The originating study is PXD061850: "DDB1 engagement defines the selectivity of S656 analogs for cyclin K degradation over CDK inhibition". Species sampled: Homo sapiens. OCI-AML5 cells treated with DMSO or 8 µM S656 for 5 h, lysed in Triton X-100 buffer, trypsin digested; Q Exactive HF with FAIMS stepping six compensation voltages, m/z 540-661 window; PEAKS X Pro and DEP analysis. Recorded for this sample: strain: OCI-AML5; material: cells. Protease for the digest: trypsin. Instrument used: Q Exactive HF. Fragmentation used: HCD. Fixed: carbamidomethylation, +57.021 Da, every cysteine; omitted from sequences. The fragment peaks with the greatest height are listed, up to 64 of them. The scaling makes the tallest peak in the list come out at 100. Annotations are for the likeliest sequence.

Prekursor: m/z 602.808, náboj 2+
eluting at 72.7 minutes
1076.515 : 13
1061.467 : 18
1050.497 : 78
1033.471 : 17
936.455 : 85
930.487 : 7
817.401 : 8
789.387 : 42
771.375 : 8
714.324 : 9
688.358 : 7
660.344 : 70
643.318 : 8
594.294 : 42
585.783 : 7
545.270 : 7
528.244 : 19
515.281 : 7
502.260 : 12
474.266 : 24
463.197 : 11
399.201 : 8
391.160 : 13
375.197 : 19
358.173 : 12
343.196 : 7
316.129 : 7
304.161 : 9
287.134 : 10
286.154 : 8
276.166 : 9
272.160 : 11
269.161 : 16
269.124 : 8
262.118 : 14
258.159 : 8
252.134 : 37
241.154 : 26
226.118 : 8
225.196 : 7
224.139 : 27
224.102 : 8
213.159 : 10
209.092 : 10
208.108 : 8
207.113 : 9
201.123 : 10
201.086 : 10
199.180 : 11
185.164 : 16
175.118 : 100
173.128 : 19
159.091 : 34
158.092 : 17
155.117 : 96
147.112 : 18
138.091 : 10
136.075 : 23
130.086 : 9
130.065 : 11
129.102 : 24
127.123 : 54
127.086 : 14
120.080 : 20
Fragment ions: imm. F = 120.080, a_1 = 127.123, b_1 = 155.117, y_1-NH3 = 158.092, imm. W = 159.091, y_1 = 175.118, internal AE = 201.086, b_2-NH3 = 252.134, internal WV-CO = 258.159, internal NF = 262.118, b_2 = 269.161, internal WV = 286.154, y_2-NH3 = 287.134, y_2 = 304.161, internal EW = 316.129, y_3-NH3 = 358.173, y_3 = 375.197, internal NFE = 391.160, b_3-NH3 = 399.201, internal FEW = 463.197, y_4 = 474.266, b_4-NH3 = 528.244, b_4 = 545.270, parent-NH3²⁺ = 594.294, y_5-NH3 = 643.318, y_5 = 660.344, b_5-NH3 = 714.324, y_6-H2O = 771.375, y_6 = 789.387, y_7 = 936.455, y_8-NH3 = 1033.471, y_8 = 1050.497
Suggested sequence: (+26.02)-KNFEWVAER (prob. 90%)
Calculated monoisotopic mass: 1203.6037 Da
Intensity explained: 70%
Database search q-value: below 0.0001
Source protein: Bifunctional phosphoribosylaminoimidazole carboxylase/phosphoribosylaminoimidazole succinocarboxamide synthetase (PAICS, P22234)
Location: 247-255
Measured neutral mass: 1203.601 Da
Residues whose order the peaks leave open: none